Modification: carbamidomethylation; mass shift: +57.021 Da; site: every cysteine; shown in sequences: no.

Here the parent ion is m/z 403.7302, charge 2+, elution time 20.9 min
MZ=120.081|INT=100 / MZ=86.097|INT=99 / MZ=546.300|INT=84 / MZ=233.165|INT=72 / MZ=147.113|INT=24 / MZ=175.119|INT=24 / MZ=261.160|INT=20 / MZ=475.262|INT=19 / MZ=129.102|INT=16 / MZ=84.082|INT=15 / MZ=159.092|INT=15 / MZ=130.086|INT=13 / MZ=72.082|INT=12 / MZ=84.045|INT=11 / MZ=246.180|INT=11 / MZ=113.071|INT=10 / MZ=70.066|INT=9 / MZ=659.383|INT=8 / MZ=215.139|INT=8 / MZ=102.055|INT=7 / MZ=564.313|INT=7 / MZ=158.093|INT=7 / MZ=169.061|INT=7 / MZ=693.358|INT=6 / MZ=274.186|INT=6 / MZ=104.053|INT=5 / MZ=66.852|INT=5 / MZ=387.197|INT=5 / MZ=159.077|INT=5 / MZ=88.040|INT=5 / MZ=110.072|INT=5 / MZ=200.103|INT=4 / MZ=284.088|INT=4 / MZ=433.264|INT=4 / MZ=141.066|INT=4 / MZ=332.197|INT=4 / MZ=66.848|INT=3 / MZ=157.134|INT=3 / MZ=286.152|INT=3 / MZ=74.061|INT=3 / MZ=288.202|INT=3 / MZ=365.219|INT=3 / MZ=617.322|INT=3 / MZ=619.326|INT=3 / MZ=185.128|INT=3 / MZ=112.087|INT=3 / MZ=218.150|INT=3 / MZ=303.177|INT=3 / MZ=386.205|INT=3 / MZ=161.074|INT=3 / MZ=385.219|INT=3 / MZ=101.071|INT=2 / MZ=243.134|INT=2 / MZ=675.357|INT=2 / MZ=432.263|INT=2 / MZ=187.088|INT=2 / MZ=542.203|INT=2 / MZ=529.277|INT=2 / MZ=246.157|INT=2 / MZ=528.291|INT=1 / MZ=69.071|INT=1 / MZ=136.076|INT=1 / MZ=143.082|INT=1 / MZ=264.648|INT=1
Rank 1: FLAATGAR
Match probability: 99%
Next best: none
PTMs: none | Mass error: +1.5 ppm | Share of listed intensity explained: 66% | Backbone bonds with an ion: 6 of 7 | Source protein: Ribosomal RNA small subunit methyltransferase A (rsmA, Q1DAP2) | Position in protein: 58-65 | Species: Myxococcus xanthus | Residues whose order the peaks leave open: A4-T5
Annotation:
* 74.061 = immonium T
* 86.097 = immonium L/I
* 112.087 = immonium R-NH3
* 120.081 = immonium F
* 141.066 = internal TG-H2O
* 143.082 = internal AA
* 157.134 = internal LA-CO
* 158.093 = y1-NH3
* 159.077 = internal TG
* 175.119 = y1
* 185.128 = internal LA
* 233.165 = a2
* 246.157 = y2
* 261.160 = b2
* 264.648 = y6-H2O++
* 286.152 = y3-NH3
* 303.177 = y3
* 332.197 = b3
* 385.219 = b4-H2O
* 387.197 = y4-NH3
* 475.262 = y5
* 528.291 = y6-H2O
* 529.277 = y6-NH3
* 546.300 = y6
* 659.383 = y7

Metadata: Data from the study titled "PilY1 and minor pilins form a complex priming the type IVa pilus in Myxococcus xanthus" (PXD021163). Organism(s): Myxococcus xanthus DK 1622. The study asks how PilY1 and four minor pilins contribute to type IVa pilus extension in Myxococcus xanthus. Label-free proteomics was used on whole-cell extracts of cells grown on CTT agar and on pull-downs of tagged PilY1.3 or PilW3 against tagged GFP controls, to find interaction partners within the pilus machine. The sample: strain: DK1622 derivative. Enzymatic digestion was performed using trypsin. Instrument | Q Exactive.